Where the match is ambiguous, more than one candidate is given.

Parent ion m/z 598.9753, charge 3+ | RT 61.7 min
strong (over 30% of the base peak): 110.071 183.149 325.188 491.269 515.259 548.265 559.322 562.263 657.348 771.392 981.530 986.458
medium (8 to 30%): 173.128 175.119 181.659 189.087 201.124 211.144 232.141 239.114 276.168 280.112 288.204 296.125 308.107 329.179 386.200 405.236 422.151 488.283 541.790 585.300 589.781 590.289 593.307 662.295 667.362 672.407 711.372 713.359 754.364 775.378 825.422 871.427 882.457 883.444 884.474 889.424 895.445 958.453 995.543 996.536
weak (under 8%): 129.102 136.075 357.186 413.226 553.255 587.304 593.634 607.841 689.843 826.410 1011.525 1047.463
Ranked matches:
  RAEVEQASDHIAAELR [0.99]
Modified residues: none
Mass error: +1.1 ppm
Bond coverage: 12 of 15
Source protein: Conserved protein (Rv1084, O53432)
Residues: 150-165
Protein's organism: Mycobacterium tuberculosis
Measured neutral mass: 1793.904 Da
Order not shown by the fragments: R1-E3, V4-E5
Interpreted peaks: 110.071 = imm. H, 175.119 = y1, 288.204 = y2, 357.186 = b3, 405.236 = y7(2+), 488.283 = y4, 541.790 = y10(2+), 553.255 = b10-H2O(2+), 559.322 = y5, 562.263 = b10(2+), 585.300 = b5, 593.307 = prec-NH3(3+), 672.407 = y6, 689.843 = b13(2+), 713.359 = b6, 754.364 = b14(2+), 775.378 = y14-H2O(2+), 871.427 = b8, 986.458 = b9, 1011.525 = y9
Looks chimeric with: C[+57.0215]FNIM[+15.9949]PADGR, 2+, precursor 598.76. Ions: 232.141 = y2, 308.107 = b2, 422.151 = b3, 515.259 = y5, 662.295 = y6, 889.424 = y8

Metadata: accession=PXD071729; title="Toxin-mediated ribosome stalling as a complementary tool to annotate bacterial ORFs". The sample analysed here came from Mycobacterium tuberculosis H37Rv. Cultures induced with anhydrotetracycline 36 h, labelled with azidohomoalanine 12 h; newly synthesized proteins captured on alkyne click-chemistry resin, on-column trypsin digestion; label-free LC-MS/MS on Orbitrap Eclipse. Digestion was done with trypsin. These spectra were measured on Orbitrap Eclipse.